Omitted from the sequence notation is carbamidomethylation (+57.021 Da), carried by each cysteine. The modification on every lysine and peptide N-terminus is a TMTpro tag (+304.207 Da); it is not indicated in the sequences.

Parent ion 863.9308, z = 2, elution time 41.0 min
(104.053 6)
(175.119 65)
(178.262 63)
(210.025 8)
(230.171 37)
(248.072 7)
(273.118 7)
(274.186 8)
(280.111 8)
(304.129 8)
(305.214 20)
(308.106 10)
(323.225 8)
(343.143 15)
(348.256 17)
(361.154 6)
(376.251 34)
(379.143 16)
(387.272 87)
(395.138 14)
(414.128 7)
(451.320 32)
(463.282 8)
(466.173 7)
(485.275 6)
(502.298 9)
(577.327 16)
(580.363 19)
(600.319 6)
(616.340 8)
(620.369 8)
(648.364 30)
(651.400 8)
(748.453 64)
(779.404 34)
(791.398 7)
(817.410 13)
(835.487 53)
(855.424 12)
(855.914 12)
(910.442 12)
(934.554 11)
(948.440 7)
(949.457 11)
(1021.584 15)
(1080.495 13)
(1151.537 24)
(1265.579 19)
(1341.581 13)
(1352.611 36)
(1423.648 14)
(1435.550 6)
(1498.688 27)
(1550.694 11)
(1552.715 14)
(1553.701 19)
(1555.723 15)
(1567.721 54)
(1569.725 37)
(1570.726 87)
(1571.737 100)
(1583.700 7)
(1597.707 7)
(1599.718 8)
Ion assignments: 175.119 y(1) +R | 274.186 y(2) +V | 387.272 y(3) +L | 502.298 y(4) +D | 616.340 y(5) +N | 817.410 y(7) +SN | 376.251 b(1) +A | 463.282 b(2) +S | 577.327 b(3) +N | 648.364 b(4) +A | 779.404 b(5) +M | 910.442 b(6) +M | 485.275 y(4)-17 | 348.256 a(1) | 620.369 a(4) | 855.424 precursor-17^2 | 273.118 internal SNA | 104.053 immonium M | 305.214 tag ion
Best match: ASNAMMSNNDLVR (0.99)
Modified residues: only the fixed ones; Molecular formula: C63[13C]7H120N20[15N]2O24S2; Calculated mass: 1725.8463 Da; Precursor mass error: +0.4 ppm; Intensity explained: 29%; Bonds covered: 11 of 12; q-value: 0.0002; Protein match: Tropomodulin-1 (Tmod1, P49813); Protein positions: 328-340; Measured neutral mass: 1725.847 Da

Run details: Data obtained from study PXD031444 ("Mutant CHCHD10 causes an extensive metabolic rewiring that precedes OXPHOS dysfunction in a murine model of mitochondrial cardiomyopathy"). Sample source (organism): Mus musculus. Sample details: material: heart. The digesting enzyme was trypsin. Acquisition: HCD on Orbitrap Fusion Lumos.